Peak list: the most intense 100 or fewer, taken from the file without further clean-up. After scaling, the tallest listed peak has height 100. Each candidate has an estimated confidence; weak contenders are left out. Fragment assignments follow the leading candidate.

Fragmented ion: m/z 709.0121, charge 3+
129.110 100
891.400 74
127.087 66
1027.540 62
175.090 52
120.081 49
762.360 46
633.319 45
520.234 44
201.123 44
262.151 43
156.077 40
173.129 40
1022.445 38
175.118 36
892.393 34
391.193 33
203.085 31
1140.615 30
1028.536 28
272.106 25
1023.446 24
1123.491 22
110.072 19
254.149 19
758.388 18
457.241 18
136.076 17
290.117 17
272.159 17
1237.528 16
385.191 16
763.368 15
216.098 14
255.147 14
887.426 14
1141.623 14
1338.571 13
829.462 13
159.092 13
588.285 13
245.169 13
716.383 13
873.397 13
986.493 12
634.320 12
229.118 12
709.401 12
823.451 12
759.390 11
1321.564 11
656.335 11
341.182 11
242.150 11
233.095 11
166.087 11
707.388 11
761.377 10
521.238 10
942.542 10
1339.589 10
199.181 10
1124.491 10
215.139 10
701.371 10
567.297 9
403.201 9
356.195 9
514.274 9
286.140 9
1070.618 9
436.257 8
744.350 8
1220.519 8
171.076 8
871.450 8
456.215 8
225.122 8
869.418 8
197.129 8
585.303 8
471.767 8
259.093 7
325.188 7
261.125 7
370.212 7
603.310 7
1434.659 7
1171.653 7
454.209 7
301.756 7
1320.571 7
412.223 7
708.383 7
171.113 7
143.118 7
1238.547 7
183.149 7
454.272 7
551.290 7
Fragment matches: y1 (175.118), y2 (262.151), y3 (391.193), y4 (520.234), y5 (633.319), y6 (762.360), y7 (891.400), y8 (1022.445), y9 (1123.491), y10 (1237.528), y11 (1338.571), b2 (203.085), b3 (290.117), b4 (403.201), y6-H2O (744.350), y7-H2O (873.397), y10-NH3 (1220.519), y11-H2O (1320.571), y11-NH3 (1321.564), b3-H2O (272.106), b4-H2O (385.191), b7-H2O (656.335), a2 (175.090), internal SIA-H2O (254.149), internal SIA (272.159), y4 13C (521.238), y5 13C (634.320), y6 13C (763.368), y8 13C (1023.446), y9 13C (1124.491)
Possible peptides:
1) AMSIASILTNTMEELEESR (99%)
Mass error: +3.1 ppm; Intensity explained: 40%; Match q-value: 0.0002; Organism: Homo sapiens; Order not shown by the fragments: A1-M2, A5-L8

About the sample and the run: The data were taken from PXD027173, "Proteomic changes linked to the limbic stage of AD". The sample was obtained from Homo sapiens. Sample details: material: brain tissue, entorhinal cortex; clinical group: Alzheimer's disease (Braak stage III-IV); extract: NAS-d3 chemical acetylation, unenriched peptides (global proteome and acetylome). Digestion: trypsin. The fragmentation method was HCD, and the measurements were made on Q Exactive HF.